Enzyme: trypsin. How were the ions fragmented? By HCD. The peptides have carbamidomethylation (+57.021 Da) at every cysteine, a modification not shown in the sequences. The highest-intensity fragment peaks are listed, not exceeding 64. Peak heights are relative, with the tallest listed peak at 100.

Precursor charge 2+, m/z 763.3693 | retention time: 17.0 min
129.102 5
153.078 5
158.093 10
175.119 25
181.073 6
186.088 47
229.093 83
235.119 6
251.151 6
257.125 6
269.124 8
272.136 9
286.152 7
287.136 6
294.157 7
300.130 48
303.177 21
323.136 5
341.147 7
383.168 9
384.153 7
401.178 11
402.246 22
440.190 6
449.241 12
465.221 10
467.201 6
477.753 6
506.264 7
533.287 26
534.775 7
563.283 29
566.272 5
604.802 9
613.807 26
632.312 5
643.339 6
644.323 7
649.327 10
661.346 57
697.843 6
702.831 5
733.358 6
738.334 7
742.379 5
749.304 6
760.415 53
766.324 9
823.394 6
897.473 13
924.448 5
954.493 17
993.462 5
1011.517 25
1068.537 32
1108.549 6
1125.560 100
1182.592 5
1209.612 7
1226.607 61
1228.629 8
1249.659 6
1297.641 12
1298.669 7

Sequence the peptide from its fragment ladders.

The 2+ precursor at m/z 763.3693 corresponds to a neutral mass of 1524.724 Da.

y fragments, read from the C-terminus, starting with one water and one proton (19.018):
y1 175.119: +156.101 = R
y2 303.177: +128.058 = Q
y3 402.246: +99.069 = V
y4 533.287: +131.041 = M
y5 661.346: +128.059 = Q
y6 760.415: +99.069 = V
y7 897.473: +137.058 = H
y8 954.493: +57.020 = G
y9 1011.517: +57.024 = G
y10 1068.537: +57.020 = G
y11 1125.560: +57.023 = G
y12 1226.607: +101.047 = T
y13 1297.641: +71.034 = A
What is left from the last y ion to MH+: 228.09 = tentatively M + P, or N + N, order unknown

b ions read from the N-terminal end; the starting point is a proton (1.007):
b2 229.093: +228.086 = tentatively M + P, or N + N, order unknown
b3 300.130: +71.037 = A
b4 401.178: +101.048 = T
b(n) 766.324: +365.146 = a gap of unknown composition

From these steps alone: [gap 228.086]ATGGGGHVQMVQR.

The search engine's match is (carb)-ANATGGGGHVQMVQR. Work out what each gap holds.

(carb)-AN accounts for the 228.086 gap (calc. 228.086).
The peptide's calculated mass is 1524.722 Da.

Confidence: 99%
Peaks accounted for:
mz,ion
1125.56,y11
229.09,b2
1226.61,y12
661.35,y5
760.42,y6
300.13,b3
186.09,int(NA)
1068.54,y10
563.28,y11^2
613.81,y12^2
533.29,y4
1011.52,y9
175.12,y1
402.25,y3
303.18,y2
954.49,y8
897.47,y7
449.24,y7^2
1297.64,y13
401.18,b4
158.09,y1-17
649.33,y13^2
383.17,b4-18
272.14,a3
766.32,b9
604.80,y12-18^2
269.12,int(NAT-18)
738.33,a9
534.78,y10^2
506.26,y9^2
644.32,y5-17
384.15,b4-17
286.15,y2-17
294.16,int(GHV)
749.30,b9-17
440.19,b5-18
287.14,int(NAT)
477.75,y8^2